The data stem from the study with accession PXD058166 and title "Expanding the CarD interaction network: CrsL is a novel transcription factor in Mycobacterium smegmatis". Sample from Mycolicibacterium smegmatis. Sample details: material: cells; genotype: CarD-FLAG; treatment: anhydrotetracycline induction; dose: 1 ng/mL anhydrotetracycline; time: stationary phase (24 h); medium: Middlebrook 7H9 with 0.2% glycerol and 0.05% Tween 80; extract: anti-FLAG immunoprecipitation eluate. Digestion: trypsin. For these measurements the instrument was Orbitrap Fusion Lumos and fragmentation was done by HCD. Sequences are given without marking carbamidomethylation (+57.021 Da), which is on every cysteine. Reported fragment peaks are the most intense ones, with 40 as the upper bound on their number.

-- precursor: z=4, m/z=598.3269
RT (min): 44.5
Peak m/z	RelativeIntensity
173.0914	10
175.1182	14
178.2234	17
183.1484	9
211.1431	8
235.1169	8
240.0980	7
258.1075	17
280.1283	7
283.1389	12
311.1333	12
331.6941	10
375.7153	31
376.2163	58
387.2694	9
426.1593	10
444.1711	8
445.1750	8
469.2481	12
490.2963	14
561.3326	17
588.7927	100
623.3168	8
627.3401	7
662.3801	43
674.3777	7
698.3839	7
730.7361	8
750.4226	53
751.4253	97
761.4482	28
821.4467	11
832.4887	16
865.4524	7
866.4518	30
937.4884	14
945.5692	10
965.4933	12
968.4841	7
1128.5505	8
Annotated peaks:
662.3801: y7
761.4482: y8
561.3326: y6
832.4887: y9
490.2963: y5
965.4933: b9-H2O
173.0914: a2
945.5692: y10
331.6941: y7 2+
730.7361: y21 3+
1128.5505: b10-H2O
623.3168: b11 2+
698.3839: y20 3+
280.1283: b3-H2O
Top hit: EAPLTVDKEYVAELAVTASAKGK (90%)
Formula: C106H176N26O36 | Theoretical neutral mass: 2389.2741 Da | Precursor mass error: +1.9 ppm | Backbone bonds with an ion: 9 of 22 | Protein: Decaprenylphosphoryl-2-keto-beta-D-erythro-pentose reductase (dprE2, A0R610) | Location: 203-225 | Organism: Mycolicibacterium smegmatis | Observed mass: 2389.278 Da | Residues whose order the peaks leave open: E1-A2, L4-V11, A12-E13, S19-K23